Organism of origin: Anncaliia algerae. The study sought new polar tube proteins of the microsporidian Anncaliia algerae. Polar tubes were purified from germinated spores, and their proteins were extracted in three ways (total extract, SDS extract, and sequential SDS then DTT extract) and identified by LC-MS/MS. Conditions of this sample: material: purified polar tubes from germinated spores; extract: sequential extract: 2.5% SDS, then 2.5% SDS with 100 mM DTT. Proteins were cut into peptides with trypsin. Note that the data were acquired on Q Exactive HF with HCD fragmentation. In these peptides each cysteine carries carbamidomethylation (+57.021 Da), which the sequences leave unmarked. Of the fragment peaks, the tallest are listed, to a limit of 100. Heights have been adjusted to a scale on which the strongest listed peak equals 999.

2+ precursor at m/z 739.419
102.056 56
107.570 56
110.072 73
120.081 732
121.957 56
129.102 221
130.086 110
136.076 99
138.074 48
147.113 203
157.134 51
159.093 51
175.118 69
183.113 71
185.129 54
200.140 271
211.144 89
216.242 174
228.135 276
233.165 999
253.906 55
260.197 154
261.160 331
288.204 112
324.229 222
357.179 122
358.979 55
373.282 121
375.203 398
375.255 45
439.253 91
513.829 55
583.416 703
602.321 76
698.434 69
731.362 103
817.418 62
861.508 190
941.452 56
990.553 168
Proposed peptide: FINLEYDPLLIK (confidence 0.99)
PTMs: none
Calculated monoisotopic mass: 1476.8228 Da
Explained intensity: 80%
Backbone bonds with an ion: 8 of 11
Taxon: Anncaliia algerae
Measured neutral mass: 1476.823 Da
Ions assigned: imm. E 102.056, imm. F 120.081, y1-18 129.102, y1-17 130.086, imm. Y 136.076, y1 147.113, internal-IN-28 200.140, internal-PL 211.144, internal-IN 228.135, a2 233.165, y2 260.197, b2 261.160, internal-PLL 324.229, internal-NLE 357.179, y3 373.282, b3 375.203, internal-DPLL 439.253, y5 583.416, y7 861.508, y8 990.553